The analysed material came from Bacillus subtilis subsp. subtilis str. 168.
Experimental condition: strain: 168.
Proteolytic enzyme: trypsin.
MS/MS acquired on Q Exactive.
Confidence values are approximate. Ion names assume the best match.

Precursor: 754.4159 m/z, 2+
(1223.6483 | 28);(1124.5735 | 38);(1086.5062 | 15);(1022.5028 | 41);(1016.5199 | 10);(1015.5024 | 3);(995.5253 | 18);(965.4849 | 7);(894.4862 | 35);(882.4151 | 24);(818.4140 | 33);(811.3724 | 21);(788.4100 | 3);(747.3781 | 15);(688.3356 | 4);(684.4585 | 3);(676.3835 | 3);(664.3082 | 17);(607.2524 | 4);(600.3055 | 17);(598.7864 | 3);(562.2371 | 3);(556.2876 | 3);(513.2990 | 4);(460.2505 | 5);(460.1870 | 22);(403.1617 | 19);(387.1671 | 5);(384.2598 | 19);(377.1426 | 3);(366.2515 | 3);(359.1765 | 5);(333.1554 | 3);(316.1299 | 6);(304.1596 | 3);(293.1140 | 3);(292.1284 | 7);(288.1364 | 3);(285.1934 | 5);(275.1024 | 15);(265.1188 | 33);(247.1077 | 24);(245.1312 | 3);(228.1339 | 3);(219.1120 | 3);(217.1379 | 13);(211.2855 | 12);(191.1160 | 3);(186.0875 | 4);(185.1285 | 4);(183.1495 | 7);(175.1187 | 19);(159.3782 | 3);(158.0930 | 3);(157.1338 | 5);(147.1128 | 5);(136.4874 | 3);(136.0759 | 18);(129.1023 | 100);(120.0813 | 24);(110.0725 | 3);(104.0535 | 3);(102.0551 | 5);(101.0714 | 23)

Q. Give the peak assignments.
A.
- 175.1187: y1+
- 556.2876: y4+
- 894.4862: y7+
- 995.5253: y8+
- 1124.5735: y9+
- 1223.6483: y10+
- 676.3835: y11++
- 285.1934: b3+
- 384.2598: b4+
- 513.2990: b5+
- 158.0930: y1-NH3+
- 366.2515: b4-H2O+
- 129.1023: a2+
- 101.0714: Q immonium
- 102.0551: E immonium
- 120.0813: F immonium
- 136.0759: Y immonium

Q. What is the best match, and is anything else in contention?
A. GVKVETPLQAYFR, probability 0.99

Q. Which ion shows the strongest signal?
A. At m/z 129.1023 the ion is a2+, which denotes the first 2 residues (GV), charge 1+, minus CO.

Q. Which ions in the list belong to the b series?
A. b3, b4 and b5.

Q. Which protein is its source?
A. Iron-sulfur cluster assembly protein SufB (sufB, O32162), residues 191 to 203.

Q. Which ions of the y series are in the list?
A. y1, y4, y7, y8, y9, y10 and y11.